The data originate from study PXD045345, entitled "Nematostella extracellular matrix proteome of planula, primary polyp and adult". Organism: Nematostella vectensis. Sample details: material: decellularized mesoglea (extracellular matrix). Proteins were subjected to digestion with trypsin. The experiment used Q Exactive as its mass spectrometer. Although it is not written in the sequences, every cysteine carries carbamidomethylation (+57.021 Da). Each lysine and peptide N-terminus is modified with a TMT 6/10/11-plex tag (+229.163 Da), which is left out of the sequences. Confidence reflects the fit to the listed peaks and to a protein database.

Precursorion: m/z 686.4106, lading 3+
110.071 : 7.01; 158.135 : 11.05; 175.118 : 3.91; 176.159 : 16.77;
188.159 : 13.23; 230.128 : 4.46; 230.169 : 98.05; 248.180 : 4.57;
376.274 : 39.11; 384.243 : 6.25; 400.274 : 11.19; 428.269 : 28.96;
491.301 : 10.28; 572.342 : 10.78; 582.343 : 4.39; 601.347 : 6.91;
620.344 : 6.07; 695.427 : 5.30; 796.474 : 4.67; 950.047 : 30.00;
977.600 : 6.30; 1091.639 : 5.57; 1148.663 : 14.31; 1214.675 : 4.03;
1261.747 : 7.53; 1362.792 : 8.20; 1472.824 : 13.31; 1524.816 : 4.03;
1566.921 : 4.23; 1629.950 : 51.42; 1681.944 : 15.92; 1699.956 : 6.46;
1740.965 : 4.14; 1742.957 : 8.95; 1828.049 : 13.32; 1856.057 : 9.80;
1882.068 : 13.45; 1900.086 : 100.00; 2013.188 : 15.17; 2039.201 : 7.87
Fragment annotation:
| m/z | ion |
|---|---|
| 376.274 | y1 |
| 491.301 | y2 |
| 620.344 | y3 |
| 977.600 | y4 |
| 1091.639 | y5 |
| 1148.663 | y6 |
| 1261.747 | y7 |
| 1362.792 | y8 |
| 1629.950 | y11 |
| 428.269 | b2 |
| 582.343 | b4 |
| 695.427 | b5 |
| 796.474 | b6 |
| 1566.921 | b11 |
| 1681.944 | b12 |
| 400.274 | a2 |
| 601.347 | int(NKE) |
| 230.169 | whole tag |
Suggested sequence: PTPGLTLGNKEDK
Certainty: 0.99
Modifications: only the fixed ones; Chemical formula: C83[13C]12H160N19[15N]3O27; Mass error: -1.8 ppm; Backbone bonds with an ion: 10 of 12; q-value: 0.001; From protein: Short-chain specific acyl-CoA dehydrogenase, mitochondrial (NEMVEDRAFT_v1g179716, A7RMA8); Protein positions: 225-237; Protein's organism: Nematostella vectensis; Precursor neutral mass: 2056.210 Da